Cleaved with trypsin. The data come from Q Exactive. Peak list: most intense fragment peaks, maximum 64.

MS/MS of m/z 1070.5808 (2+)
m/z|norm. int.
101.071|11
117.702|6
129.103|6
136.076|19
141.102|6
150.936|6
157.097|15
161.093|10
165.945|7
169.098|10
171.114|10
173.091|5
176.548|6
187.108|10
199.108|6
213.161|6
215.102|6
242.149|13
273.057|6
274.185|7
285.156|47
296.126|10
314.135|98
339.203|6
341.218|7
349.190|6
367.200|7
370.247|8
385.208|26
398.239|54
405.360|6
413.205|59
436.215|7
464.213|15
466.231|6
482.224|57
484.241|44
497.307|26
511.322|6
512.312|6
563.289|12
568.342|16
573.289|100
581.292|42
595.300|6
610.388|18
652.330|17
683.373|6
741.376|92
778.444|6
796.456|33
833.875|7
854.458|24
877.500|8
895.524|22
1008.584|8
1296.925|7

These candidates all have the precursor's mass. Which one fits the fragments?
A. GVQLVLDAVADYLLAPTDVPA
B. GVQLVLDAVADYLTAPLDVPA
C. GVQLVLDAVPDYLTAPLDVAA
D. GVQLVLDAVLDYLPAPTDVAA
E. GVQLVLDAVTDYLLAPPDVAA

Choose D, GVQLVLDAVLDYLPAPTDVAA. Matched fragment ions of the b and y series: 8 for A, 8 for B, 8 for C, 11 for D and 8 for E.

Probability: 0.99
Assignments: 161.09 y2, 573.29 y6, 741.38 y8, 854.46 y9, 157.10 b2, 285.16 b3, 398.24 b4, 497.31 b5, 610.39 b6, 796.46 b8, 895.52 b9, 242.15 y3-18, 778.44 b8-18, 129.10 a2, 370.25 a4, 141.10 int PA-28, 169.10 int PA, 171.11 int AV, 187.11 int DV-28, 199.11 int PT, 213.16 int LV, 215.10 int DV, 296.13 int PTD-18, 314.14 int PTD, 341.22 int VQL, 367.20 int PAPT, 413.21 int PTDV, 482.22 int PAPTD, 484.24 int PTDVA, 581.29 int PAPTDV, 101.07 immonium Q, 136.08 immonium Y